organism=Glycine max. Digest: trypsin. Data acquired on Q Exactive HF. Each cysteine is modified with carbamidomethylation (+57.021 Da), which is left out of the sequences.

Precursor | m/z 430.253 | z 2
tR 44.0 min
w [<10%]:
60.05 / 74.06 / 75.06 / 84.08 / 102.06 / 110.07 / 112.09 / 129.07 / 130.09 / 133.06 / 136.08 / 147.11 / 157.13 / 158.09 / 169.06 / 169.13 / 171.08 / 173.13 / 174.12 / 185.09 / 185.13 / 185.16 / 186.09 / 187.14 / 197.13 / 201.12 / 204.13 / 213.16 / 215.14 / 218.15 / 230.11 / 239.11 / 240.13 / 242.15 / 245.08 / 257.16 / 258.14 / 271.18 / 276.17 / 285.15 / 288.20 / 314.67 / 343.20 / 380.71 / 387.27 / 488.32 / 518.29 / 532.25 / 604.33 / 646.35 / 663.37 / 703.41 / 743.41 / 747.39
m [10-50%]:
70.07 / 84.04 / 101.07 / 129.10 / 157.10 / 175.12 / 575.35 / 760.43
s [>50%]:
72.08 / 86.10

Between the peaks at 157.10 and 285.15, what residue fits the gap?
It works out to 128.05, which fits glutamine (Q) (residue mass 128.06).

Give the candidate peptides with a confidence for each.
VGQSTVLR
Est. probability: 0.99

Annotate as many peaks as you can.
y1: 175.12
y2: 288.20
y3: 387.27
y4: 488.32
y5: 575.35
y6: 703.41
y7: 760.43
b2: 157.10
b3: 285.15
y1-NH3: 158.09
y2-NH3: 271.18
y6-H2O^2: 343.20
y7-NH3: 743.41
a2: 129.10
a3: 257.16
internal TV-CO: 173.13
internal VL-CO: 185.16
internal GQ: 186.09
internal TV: 201.12
internal VL: 213.16
immonium S: 60.05
immonium V: 72.08
immonium T: 74.06
immonium Q-NH3: 84.04
immonium L/I: 86.10
immonium Q: 101.07
immonium R-NH3: 112.09